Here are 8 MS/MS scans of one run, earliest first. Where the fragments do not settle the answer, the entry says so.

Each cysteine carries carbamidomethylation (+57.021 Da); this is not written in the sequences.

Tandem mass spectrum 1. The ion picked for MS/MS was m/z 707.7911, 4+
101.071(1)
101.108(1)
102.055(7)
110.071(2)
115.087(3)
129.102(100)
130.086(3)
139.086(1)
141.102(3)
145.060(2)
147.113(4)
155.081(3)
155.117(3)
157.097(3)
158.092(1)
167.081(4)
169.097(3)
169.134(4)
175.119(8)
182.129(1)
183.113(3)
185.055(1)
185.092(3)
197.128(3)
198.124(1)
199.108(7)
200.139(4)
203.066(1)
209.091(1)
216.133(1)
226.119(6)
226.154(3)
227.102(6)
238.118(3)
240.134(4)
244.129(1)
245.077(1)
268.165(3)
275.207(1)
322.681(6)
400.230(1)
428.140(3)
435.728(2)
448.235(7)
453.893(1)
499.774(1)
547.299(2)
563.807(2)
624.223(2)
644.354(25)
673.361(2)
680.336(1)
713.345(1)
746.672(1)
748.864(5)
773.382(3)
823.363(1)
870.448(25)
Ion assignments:
- y1 +R, 175.12
- y4 +AMA, 448.24
- y5 +V, 547.30
- y6 +P, 644.35
- y6++, 322.68
- y8 +PE, 870.45
- y8++, 435.73
- y9++ +K, 499.77
- y11++ +GA, 563.81
- b2 +KA, 200.14
- y1-NH3, 158.09
- y14-H3PO4++, 713.35
- y15-H3PO4++, 748.86
- b2-H2O, 182.13
- b2-NH3, 183.11
- a1, 101.11
- int(PVA), 268.17
- immonium E, 102.06
Peptide: KAPS[Phospho]ASDSDS[Phospho]KADS[Phospho]DGAKPEPVAMAR, probability 0.15; KAPS[Phospho]ASDS[Phospho]DSKADS[Phospho]DGAKPEPVAMAR, probability 0.15; KAPS[Phospho]AS[Phospho]DSDSKADS[Phospho]DGAKPEPVAMAR, probability 0.15; KAPSAS[Phospho]DSDS[Phospho]KADS[Phospho]DGAKPEPVAMAR, probability 0.15; other, probability 0.40

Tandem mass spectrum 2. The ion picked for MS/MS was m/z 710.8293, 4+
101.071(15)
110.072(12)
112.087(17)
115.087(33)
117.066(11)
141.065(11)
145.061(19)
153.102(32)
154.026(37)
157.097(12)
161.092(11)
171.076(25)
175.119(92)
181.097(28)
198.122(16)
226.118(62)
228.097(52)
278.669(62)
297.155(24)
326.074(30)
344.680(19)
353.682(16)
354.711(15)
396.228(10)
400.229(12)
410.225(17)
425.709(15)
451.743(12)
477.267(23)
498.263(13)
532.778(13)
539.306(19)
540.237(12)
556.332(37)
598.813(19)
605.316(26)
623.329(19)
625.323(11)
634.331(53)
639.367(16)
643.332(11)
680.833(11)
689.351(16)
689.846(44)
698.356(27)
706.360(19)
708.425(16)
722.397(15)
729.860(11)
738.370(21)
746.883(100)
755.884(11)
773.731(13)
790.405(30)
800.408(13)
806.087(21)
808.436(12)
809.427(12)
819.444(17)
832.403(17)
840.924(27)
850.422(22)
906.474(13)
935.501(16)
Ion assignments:
- y1 +R, 175.12
- y4 +PQR, 556.33
- y4++, 278.67
- b2 +SG, 145.06
- b3 +T[Phospho], 326.07
- y4-NH3, 539.31
- y5-H3PO4, 639.37
- y8-H3PO4++, 477.27
- y10-H3PO4++, 598.81
- y11-H3PO4++, 634.33
- y12-H3PO4++, 698.36
- y13-H3PO4++, 746.88
- y14-H3PO4++, 790.41
- y15-H3PO4++, 840.92
- b3-H3PO4, 228.10
- b7-H3PO4, 706.36
- b7-H3PO4++, 353.68
- b9-H3PO4, 850.42
- b9-H3PO4++, 425.71
- b11-H3PO4++, 532.78
- a2, 117.07
- int(PQ-CO), 198.12
- int(PQ), 226.12
- int(PQA), 297.16
- int(PQANE), 540.24
- int(PPRQGS), 623.33
- immonium Q, 101.07
- immonium R-NH3, 112.09
Peptide: SGT[Phospho]PPRQGSITSPQANEQSVT[Phospho]PQRR at M+1, probability 0.75; SGT[Phospho]PPRQGSITSPQANEQS[Phospho]VTPQRR at M+1, probability 0.10; S[Phospho]GTPPRQGSITSPQANEQSVT[Phospho]PQRR at M+1, probability 0.05

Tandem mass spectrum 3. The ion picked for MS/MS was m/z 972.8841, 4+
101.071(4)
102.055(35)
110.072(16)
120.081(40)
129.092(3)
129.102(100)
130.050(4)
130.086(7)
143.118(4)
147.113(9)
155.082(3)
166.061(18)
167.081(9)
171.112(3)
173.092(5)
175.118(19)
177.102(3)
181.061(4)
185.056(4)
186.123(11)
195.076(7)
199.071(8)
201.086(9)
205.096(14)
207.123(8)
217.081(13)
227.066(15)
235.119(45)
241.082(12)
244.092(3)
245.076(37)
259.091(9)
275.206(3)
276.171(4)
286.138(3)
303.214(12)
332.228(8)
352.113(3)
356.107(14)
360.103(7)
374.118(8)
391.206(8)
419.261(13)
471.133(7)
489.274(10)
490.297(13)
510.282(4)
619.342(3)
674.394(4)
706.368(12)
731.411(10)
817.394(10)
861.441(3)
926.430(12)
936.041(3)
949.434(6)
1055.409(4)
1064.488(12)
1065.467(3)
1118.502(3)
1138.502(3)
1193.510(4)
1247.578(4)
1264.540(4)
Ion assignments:
- y1 +K, 147.11
- y2 +K, 275.21
- y3 +G, 332.23
- y4 +S, 419.26
- y5 +A, 490.30
- y6 +E, 619.34
- y7 +S, 706.37
- y10 +DDQ, 1064.49
- y11 +E, 1193.51
- y12 +A, 1264.54
- b2 +FK, 276.17
- b4 +PH, 510.28
- y1-H2O, 129.10
- y1-NH3, 130.09
- y8-NH3, 817.39
- int(EDE-H2O), 356.11
- int(EDD), 360.10
- int(EDE), 374.12
- immonium Q, 101.07
- immonium E, 102.06
- immonium H, 110.07
- immonium F, 120.08
Peptide: FKPHPS[Phospho]NMM[Oxidation]SKLS[Phospho]SEDEEEDEAEDDQSEASGKK at M+1, probability 0.15; FKPHPS[Phospho]NMM[Oxidation]SKLSS[Phospho]EDEEEDEAEDDQSEASGKK at M+1, probability 0.15; FKPHPSNMM[Oxidation]S[Phospho]KLS[Phospho]SEDEEEDEAEDDQSEASGKK at M+1, probability 0.10; FKPHPSNMM[Oxidation]S[Phospho]KLSS[Phospho]EDEEEDEAEDDQSEASGKK at M+1, probability 0.10; other, probability 0.50

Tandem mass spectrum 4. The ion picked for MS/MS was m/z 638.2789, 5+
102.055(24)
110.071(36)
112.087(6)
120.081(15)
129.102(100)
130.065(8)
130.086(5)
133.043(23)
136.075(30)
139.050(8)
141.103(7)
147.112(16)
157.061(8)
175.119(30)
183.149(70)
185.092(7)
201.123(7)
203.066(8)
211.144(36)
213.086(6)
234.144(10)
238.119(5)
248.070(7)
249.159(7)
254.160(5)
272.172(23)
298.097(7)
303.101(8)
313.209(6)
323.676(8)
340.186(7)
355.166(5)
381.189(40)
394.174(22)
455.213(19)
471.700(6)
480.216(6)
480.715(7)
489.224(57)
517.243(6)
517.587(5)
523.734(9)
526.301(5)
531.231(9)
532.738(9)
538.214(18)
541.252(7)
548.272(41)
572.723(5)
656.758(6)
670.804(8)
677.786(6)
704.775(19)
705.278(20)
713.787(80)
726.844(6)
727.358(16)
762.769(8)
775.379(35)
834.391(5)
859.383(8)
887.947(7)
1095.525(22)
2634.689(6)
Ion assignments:
- y1 +K, 147.11
- y2 +S, 234.14
- y3 +C, 394.17
- y4 +H, 531.23
- y6 +PV, 727.36
- y9 +PDR, 1095.53
- y9++, 548.27
- y12++ +LED, 726.84
- y13++ +P, 775.38
- y13+++, 517.24
- b2 +RR, 313.21
- b8++, 538.21
- b12++, 762.77
- y1-H2O, 129.10
- y1-NH3, 130.09
- b5-H3PO4++, 323.68
- b6-H3PO4++, 381.19
- b7-H2O++, 471.70
- b8-H3PO4++, 489.22
- b9-H3PO4++, 532.74
- b9-H2O++, 572.72
- b12-H3PO4++, 713.79
- int(IP-CO), 183.15
- int(DP-CO), 185.09
- int(DS), 203.07
- int(IP), 211.14
- int(DP), 213.09
- int(SC), 248.07
- int(RP), 254.16
- int(HC), 298.10
- int(PLE), 340.19
- int(PLED), 455.21
- immonium E, 102.06
- immonium H, 110.07
- immonium R-NH3, 112.09
- immonium C(cam), 133.04
- immonium Y, 136.08
Peptide: RRTYS[Phospho]DTDSCSDIPLEDPDRPVHCSK at M+1, probability 0.65; RRT[Phospho]YSDTDSCSDIPLEDPDRPVHCSK at M+1, probability 0.35

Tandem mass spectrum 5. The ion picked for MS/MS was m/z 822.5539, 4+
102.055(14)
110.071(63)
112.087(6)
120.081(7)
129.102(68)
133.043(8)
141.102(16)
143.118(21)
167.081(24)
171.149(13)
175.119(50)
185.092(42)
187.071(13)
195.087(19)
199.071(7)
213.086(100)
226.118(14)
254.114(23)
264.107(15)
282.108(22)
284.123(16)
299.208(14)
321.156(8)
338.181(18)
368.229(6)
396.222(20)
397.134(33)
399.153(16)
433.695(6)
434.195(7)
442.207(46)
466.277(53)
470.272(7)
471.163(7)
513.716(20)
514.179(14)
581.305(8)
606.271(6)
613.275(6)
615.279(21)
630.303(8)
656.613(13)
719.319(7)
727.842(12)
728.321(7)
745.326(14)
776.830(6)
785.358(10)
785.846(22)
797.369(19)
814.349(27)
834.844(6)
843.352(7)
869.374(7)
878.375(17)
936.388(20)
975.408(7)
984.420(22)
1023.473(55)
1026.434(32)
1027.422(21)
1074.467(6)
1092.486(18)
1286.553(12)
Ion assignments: -
Peptide: no reliable match

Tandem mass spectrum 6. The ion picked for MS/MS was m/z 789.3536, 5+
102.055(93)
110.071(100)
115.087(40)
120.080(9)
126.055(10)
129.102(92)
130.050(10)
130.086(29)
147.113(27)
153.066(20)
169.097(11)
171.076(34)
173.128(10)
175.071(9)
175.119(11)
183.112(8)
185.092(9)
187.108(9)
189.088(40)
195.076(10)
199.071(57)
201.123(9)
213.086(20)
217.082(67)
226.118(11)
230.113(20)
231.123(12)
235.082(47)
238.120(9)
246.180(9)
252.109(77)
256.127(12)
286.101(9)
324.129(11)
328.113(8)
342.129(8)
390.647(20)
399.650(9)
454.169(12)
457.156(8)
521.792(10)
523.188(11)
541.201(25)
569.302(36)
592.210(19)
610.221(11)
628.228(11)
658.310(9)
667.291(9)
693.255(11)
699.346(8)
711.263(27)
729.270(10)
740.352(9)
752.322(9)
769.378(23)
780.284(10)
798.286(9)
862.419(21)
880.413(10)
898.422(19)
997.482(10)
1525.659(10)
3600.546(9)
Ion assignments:
- y1 +K, 147.11
- y2 +V, 246.18
- y5 +GHE, 569.30
- y7 +AE, 769.38
- y8 +E, 898.42
- y9 +V, 997.48
- b2 +NH, 252.11
- b4 +SD, 454.17
- b5 +S, 541.20
- b6 +S, 628.23
- b7 +T, 729.27
- y1-H2O, 129.10
- y1-NH3, 130.09
- y8-H2O, 880.41
- b2-NH3, 235.08
- b5-H2O, 523.19
- b6-H2O, 610.22
- b7-H2O, 711.26
- b8-H2O, 798.29
- b8-H2O++, 399.65
- int(EGH), 324.13
- int(PDE), 342.13
- int(PDED), 457.16
- immonium E, 102.06
- immonium H, 110.07
Peptide: NHSDSSTSESEVSSVS[Phospho]PLKNKHPDEDAVEAEGHEVK at M+1, probability 0.30; NHSDSSTSES[Phospho]EVSSVSPLKNKHPDEDAVEAEGHEVK at M+1, probability 0.20; NHSDSSTS[Phospho]ESEVSSVSPLKNKHPDEDAVEAEGHEVK at M+1, probability 0.20; NHSDSSTSESEVSS[Phospho]VSPLKNKHPDEDAVEAEGHEVK at M+1, probability 0.05; other, probability 0.25

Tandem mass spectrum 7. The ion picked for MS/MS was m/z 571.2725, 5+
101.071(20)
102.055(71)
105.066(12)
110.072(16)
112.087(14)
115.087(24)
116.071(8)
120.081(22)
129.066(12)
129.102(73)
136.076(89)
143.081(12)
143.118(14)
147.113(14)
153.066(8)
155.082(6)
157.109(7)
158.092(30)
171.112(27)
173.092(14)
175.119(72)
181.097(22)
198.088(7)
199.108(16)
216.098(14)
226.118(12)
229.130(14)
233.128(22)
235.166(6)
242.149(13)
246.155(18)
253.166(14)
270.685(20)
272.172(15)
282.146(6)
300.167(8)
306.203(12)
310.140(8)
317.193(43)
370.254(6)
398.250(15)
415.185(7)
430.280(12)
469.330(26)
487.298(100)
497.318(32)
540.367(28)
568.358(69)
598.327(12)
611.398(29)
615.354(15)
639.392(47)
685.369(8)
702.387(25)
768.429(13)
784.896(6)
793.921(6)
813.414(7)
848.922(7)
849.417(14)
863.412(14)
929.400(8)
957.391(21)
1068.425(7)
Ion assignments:
- y1 +R, 175.12
- y2 +A, 246.16
- y3 +A, 317.19
- y4 +L, 430.28
- y5 +G, 487.30
- y6 +Q, 615.35
- y7 +S, 702.39
- b4, 398.25
- b5 +V, 497.32
- b6 +A, 568.36
- b7 +A, 639.39
- b8 +E, 768.43
- y1-H2O, 157.11
- y1-NH3, 158.09
- y2-NH3, 229.13
- y3-NH3, 300.17
- y6-NH3, 598.33
- y8-H2O, 813.41
- b2-NH3, 253.17
- a4, 370.25
- a7, 611.40
- int(AA-CO), 115.09
- int(GA), 129.07
- int(AA), 143.08
- int(AV-CO), 143.12
- int(AV), 171.11
- int(PT-H2O), 181.10
- int(SQ-H2O), 198.09
- int(PT), 199.11
- int(SQ), 216.10
- int(AVA), 242.15
- int(PTES), 415.19
- immonium Q, 101.07
- immonium E, 102.06
- immonium R-NH3, 112.09
Peptide: LRGAVAAEGAS[Phospho]DTEREEPTESQGLAAR at M+1, probability 0.65; LRGAVAAEGASDT[Phospho]EREEPTESQGLAAR at M+1, probability 0.15; LRGAVAAEGASDTEREEPT[Phospho]ESQGLAAR at M+1, probability 0.10

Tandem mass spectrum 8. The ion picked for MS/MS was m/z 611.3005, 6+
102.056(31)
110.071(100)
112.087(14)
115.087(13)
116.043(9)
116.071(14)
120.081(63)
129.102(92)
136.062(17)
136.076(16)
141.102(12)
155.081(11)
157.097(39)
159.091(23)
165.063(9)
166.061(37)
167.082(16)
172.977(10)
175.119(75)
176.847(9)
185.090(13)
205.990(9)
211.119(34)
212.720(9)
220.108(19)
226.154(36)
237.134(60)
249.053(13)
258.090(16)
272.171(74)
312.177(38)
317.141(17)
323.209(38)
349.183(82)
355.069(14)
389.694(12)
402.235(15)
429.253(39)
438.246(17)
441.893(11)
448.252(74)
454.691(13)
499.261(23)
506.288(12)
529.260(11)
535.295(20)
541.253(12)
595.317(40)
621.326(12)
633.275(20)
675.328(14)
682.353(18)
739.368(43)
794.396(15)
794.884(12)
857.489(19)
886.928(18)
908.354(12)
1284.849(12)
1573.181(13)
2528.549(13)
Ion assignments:
- y1 +R, 175.12
- y2 +P, 272.17
- y5 +PPS[Phospho], 633.28
- y5++, 317.14
- y12++, 682.35
- b5, 499.26
- b10++, 529.26
- y4-H3PO4, 438.25
- y5-H3PO4, 535.30
- y8-H3PO4++, 429.25
- b2-NH3, 211.12
- b15-H2O++, 794.40
- b15-NH3++, 794.88
- int(PPK), 323.21
- immonium H, 110.07
- immonium R-NH3, 112.09
- immonium W, 159.09
Peptide: ARPSSPSTSWHRPASPCPSPGPGHTLPPKPPS[Phospho]PR at M+2, probability 0.60; other, probability 0.40

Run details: Organism(s): Homo sapiens. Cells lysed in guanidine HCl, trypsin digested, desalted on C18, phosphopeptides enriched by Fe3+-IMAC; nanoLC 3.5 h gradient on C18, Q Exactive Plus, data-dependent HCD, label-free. The sample: health: multiple myeloma; strain: MM.1S; extract: phosphopeptide enrichment (Fe3+-IMAC). Cleaved with trypsin. Setup: Q Exactive Plus, HCD.